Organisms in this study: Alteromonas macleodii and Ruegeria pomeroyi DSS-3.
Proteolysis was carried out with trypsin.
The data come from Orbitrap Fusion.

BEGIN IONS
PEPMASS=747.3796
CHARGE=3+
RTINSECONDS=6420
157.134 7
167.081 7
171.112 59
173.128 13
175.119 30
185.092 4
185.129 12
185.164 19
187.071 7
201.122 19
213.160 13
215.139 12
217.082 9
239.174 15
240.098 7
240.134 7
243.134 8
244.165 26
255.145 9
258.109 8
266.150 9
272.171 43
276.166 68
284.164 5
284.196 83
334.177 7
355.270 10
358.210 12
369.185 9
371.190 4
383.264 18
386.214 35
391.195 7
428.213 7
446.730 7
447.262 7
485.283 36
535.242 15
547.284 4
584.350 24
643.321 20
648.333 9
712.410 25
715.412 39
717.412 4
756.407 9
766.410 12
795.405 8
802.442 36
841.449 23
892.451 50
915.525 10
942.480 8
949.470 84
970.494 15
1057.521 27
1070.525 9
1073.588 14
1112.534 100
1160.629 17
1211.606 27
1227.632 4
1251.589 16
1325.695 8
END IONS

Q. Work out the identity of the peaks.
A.
| m/z | ion |
|---|---|
| 175.12 | y1 +R |
| 272.17 | y2 +P |
| 386.21 | y3 +N |
| 485.28 | y4 +V |
| 584.35 | y5 +V |
| 712.41 | y6 +Q |
| 841.45 | y7 +E |
| 970.49 | y8 +E |
| 1057.52 | y9 +S |
| 1227.63 | y11 +GL |
| 185.13 | b2 +IA |
| 643.32 | b6 |
| 756.41 | b7 +I |
| 1070.53 | b11 |
| 255.15 | y2-NH3 |
| 369.19 | y3-NH3 |
| 284.16 | y5-NH3++ |
| 157.13 | a2 |
| 258.11 | internal-ADA |
| 371.19 | internal-AIAD |

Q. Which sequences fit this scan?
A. IAMQQAIADAGLSEEQVVNPR [99%]

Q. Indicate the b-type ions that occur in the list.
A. b2, b6, b7 and b11.

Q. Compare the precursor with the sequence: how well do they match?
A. Calculation gives m/z 747.3828, hence an error of -4.3 ppm.

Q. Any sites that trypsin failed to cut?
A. Missed sites: 0.